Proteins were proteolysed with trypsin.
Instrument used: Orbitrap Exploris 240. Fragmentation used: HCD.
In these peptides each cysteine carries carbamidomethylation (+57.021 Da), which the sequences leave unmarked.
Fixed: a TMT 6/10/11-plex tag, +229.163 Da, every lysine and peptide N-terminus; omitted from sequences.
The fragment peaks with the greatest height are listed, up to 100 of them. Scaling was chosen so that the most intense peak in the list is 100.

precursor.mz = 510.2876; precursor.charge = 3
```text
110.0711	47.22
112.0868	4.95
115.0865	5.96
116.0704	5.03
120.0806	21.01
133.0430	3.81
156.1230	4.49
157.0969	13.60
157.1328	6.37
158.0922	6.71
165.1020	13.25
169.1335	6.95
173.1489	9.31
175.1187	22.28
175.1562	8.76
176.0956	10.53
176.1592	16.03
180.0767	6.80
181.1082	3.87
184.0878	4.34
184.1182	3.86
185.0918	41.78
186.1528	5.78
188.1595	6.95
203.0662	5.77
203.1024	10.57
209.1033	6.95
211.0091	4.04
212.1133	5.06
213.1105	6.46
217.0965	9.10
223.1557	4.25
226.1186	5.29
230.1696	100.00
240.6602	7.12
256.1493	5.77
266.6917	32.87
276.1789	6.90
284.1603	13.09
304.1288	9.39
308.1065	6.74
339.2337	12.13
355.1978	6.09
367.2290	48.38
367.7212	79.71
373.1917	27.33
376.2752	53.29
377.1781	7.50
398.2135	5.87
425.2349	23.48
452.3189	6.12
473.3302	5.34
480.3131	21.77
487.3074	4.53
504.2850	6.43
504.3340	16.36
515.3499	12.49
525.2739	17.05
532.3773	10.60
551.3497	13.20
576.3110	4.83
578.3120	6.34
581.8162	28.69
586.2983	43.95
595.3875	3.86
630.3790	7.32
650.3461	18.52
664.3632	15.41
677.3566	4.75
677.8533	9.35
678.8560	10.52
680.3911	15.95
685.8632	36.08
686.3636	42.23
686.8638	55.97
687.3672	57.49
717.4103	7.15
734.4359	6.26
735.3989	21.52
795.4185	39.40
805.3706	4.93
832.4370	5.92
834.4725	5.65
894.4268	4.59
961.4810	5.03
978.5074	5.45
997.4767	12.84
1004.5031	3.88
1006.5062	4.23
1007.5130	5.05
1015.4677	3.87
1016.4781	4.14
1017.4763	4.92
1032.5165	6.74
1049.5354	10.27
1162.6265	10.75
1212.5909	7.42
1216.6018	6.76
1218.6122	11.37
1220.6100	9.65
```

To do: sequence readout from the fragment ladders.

The precursor sits at m/z 510.2876 with charge 3+, so the neutral mass is 1527.841 Da.

The y-ion series, read from the C-terminus, with a start of 19.018 (water plus a proton):
y1 376.2752: +357.2574 = K(+229.16)
y2 532.3773: +156.1021 = R
y4 734.4359: +202.0586 = tentatively A + M, or D + S, order unknown
y6 978.5074: +244.0715 = tentatively D + E, or M(+15.99) + P, order unknown
y7 1049.5354: +71.0280 = A
y8 1162.6265: +113.0911 = L/I
What remains between the final y ion and the whole peptide (MH+)? 366.22 = H with the terminal +229.16

b series, N-terminal end first, starting from the mass of a proton (1.007):
b1 367.2290: +366.2217 = H with the terminal +229.16
b2 480.3131: +113.0841 = L/I
b3 551.3497: +71.0366 = A
b4 680.3911: +129.0414 = E
b5 795.4185: +115.0274 = D
b7 997.4767: +202.0582 = tentatively A + M, or D + S, order unknown
What is left from the last b ion to MH+ less water: 513.36 = tentatively K(+229.16) + R, order unknown

Combined: HLAED<gap 202.0582>RK. These steps give only the mass of each gap. L stands for leucine or isoleucine, which have the same mass.

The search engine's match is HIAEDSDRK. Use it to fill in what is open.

202.0582 = SD (calculated 202.059)
Its calculated mass is 1527.841 Da, and the precursor gives 1527.841.

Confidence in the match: 99%
Peak annotations: intact tag = 230.17; y4(2+) = 367.72; y1 = 376.28; b1 = 367.23; Imm-H = 110.07; b5 = 795.42; y2(2+) = 266.69; y8(2+) = 581.82; y5(2+) = 425.23; b2 = 480.31; y7(2+) = 525.27; b4 = 680.39; b3 = 551.35; b7 = 997.48; y2-NH3 = 515.35; a1 = 339.23; y8 = 1162.63; y2 = 532.38; y7 = 1049.54; y3-NH3 = 630.38; y4-NH3 = 717.41; b2(2+) = 240.66; b3(2+) = 276.18; y7-NH3 = 1032.52; precursor-H2O(3+) = 504.29; y4 = 734.44; a2 = 452.32; y5-NH3 = 832.44; b5(2+) = 398.21; y6 = 978.51; y6-NH3 = 961.48; Imm-R-NH3 = 112.09; b1(2+) = 184.12